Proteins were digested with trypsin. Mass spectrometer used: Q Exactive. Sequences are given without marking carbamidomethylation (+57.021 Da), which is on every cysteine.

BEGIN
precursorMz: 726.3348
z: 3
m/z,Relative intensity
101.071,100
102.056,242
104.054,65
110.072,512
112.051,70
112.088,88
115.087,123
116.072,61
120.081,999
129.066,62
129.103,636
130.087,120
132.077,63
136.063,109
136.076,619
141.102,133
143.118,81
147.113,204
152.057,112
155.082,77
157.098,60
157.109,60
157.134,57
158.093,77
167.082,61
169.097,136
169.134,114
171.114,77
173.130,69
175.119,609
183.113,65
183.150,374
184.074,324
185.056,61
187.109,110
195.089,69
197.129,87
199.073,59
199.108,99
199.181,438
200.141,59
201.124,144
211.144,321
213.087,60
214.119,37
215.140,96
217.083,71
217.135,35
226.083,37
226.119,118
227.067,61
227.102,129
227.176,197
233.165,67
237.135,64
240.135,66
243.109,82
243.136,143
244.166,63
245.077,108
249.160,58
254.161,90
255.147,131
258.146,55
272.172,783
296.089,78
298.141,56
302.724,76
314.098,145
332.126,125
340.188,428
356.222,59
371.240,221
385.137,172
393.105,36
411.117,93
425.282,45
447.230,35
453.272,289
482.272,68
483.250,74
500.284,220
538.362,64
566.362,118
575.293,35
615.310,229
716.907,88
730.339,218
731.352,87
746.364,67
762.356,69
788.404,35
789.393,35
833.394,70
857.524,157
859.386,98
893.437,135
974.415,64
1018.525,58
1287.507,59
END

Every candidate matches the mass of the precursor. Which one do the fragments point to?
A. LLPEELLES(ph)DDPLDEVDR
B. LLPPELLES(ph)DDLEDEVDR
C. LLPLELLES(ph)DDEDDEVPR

C. For the b and y ions, the match counts are 4 for A, 2 for B and 10 for C.

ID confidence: near certain
Fragment ions:
- 102.06: imm. E
- 112.09: imm. R-17
- 157.11: y1-18
- 158.09: y1-17
- 175.12: y1
- 199.18: a2
- 227.18: b2
- 254.16: y2-18
- 255.15: y2-17
- 272.17: y2
- 340.19: internal PLE
- 356.22: internal LEL
- 371.24: y3
- 453.27: internal LPLE
- 482.27: y4-18
- 483.25: y4-17
- 500.28: y4
- 538.36: a5
- 566.36: b5
- 615.31: y5
- 730.34: y6
- 859.39: y7
- 974.42: y8
- 1287.51: y11-98